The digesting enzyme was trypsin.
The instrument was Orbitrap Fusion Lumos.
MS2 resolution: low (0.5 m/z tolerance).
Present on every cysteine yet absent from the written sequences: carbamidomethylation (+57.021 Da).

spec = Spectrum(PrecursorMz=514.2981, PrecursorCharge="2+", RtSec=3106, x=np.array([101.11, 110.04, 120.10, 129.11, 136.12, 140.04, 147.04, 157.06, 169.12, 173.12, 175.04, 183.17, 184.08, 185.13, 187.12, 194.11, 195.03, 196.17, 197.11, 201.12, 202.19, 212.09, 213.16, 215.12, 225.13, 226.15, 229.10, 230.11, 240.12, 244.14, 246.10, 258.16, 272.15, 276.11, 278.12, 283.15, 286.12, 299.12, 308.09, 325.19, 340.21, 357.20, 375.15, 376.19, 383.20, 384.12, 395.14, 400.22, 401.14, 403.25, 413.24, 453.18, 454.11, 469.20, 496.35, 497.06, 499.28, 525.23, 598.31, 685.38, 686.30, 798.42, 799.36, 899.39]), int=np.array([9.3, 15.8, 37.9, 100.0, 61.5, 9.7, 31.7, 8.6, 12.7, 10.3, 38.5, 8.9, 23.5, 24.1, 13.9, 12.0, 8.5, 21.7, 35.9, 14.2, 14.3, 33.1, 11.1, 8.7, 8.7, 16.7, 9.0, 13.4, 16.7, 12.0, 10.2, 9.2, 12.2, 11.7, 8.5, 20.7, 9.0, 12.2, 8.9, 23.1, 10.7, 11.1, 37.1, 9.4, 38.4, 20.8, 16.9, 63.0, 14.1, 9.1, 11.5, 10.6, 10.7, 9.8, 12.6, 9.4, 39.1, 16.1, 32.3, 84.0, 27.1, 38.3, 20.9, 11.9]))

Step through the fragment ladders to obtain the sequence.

Precursor m/z 514.2981, charge 2+, neutral mass 1026.582 Da.

y ladder, starting at 19.018 for water plus a proton, read from the C-terminus:
y1 175.04: +156.02 = R
y3 400.22: +225.18 = possibly K/Q + P (order not shown)
y4 499.28: +99.06 = V
y5 598.31: +99.03 = V
y6 685.38: +87.07 = S
y7 798.42: +113.04 = L/I
y8 899.39: +100.97 = T
The whole peptide (MH+) lies 128.20 above the last y ion, matching K/Q

That gives (K/Q)TLSVV[gap 225.18]R; these steps do not settle the rest. Mass does not tell L from I, so L stands for either.

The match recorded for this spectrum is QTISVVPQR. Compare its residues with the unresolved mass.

225.18 = PQ (calculated 225.111)
The peptide's calculated mass is 1026.582 Da.

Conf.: 0.99
Marked peaks:
- y1 +R, 175.04
- y3 +PQ, 400.22
- y4 +V, 499.28
- y5 +V, 598.31
- y6 +S, 685.38
- y7 +I, 798.42
- y8 +T, 899.39
- b2 +QT, 230.11
- y1-H2O, 157.06
- y2-NH3, 286.12
- y3-NH3, 383.20
- b2-H2O, 212.09
- b3-H2O, 325.19
- a1, 101.11
- y3 isotope, 401.14
- y6 isotope, 686.30
- y7 isotope, 799.36